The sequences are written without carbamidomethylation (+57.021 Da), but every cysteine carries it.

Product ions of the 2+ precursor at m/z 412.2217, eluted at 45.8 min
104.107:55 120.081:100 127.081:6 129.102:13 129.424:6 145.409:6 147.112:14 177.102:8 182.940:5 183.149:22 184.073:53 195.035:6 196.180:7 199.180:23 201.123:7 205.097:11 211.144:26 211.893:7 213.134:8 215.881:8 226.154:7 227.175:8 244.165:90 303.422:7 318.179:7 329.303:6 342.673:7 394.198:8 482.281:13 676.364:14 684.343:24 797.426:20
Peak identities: 120.081: imm(F), 129.102: y1-H2O, 147.112: y1, 177.102: a2, 205.097: b2, 226.154: y2-H2O, 244.165: y2, 318.179: b3, 676.364: y6
Candidate sequences:
1) FGLFDPK (98%)
Mods: none
Chemical formula: C41H58N8O10
Error: +1.5 ppm
Matched intensity: 44%
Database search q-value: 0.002
Order not fixed by the main ion series: F4-D5

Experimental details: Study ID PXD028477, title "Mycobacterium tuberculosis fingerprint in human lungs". The study's record names Homo sapiens and Mycobacterium tuberculosis H37Rv. EBC lyophilised; 35 µg protein in 5% SDS, TCEP/chloroacetamide, S-Trap trypsin digestion; nanoLC C18 50 cm, 60 min gradient, Q Exactive HF-X DDA top12 HCD; Mascot search against human and M. tuberculosis H37Rv. Digestion of the proteins employed trypsin. The measurements were made on Q Exactive HF-X.